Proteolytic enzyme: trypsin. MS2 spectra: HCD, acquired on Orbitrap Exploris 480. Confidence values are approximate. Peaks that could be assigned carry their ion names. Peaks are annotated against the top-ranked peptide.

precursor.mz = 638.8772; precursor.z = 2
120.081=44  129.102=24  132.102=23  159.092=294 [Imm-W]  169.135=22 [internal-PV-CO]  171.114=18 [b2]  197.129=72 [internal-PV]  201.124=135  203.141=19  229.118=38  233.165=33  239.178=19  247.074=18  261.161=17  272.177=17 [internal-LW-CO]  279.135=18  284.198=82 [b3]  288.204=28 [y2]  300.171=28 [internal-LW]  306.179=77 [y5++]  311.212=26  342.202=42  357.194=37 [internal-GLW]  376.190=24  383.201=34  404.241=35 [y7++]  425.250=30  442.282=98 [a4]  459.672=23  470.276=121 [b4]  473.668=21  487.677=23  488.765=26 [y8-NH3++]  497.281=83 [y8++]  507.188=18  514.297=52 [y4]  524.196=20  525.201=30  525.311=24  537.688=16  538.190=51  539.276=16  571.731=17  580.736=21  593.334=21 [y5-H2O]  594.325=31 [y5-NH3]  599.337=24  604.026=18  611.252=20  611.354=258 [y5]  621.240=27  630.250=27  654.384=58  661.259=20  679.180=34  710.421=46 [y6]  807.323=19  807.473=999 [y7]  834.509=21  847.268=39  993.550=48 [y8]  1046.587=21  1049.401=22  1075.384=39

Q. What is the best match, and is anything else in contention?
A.
  LGLWPVPPELR - 0.99

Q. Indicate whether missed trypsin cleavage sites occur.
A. No missed cleavages.

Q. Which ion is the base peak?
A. The identity of the m/z 807.473 peak is y7: the last 7 residues (PVPPELR), charge 1+.

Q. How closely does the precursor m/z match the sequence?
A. Error in ppm: +4.6 (calculated m/z 638.8742).

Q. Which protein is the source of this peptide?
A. DNA polymerase (Family 10) (SAMN02745218_02352, A0A1M5BYI6, Desulfofundulus australicus), residues 312 to 322 (shared; other genes: 2).